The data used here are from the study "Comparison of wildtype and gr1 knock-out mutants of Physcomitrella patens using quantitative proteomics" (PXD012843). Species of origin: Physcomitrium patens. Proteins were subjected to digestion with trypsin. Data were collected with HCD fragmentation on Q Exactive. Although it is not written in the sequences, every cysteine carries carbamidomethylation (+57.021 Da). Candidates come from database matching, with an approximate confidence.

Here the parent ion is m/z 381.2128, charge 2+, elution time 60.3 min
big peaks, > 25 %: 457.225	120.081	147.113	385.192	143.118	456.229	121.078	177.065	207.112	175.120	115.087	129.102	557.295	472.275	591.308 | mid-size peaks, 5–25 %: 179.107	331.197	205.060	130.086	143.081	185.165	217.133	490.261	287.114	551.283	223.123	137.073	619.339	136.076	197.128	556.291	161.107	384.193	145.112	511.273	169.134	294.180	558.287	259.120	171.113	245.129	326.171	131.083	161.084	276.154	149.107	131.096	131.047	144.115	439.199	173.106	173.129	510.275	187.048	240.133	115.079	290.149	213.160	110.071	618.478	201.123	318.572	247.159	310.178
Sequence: AAFPVEK (prob. 0.85)
Chemical formula: C36H56N8O10
Theoretical neutral mass: 760.4119 Da
Precursor mass error: -1.2 ppm
Backbone bonds with an ion: 4 of 6
Order taken from the database: P4-V5
Fragment assignments: y1 +K = 147.113; y2 +E = 276.154; y4 +PV = 472.275; y5 +F = 619.339; y5^2 = 310.178; b2 +AA = 143.081; b3 +F = 290.149; y1-18 = 129.102; y1-17 = 130.086; a2 = 115.087; internal PVE = 326.171; F immonium = 120.081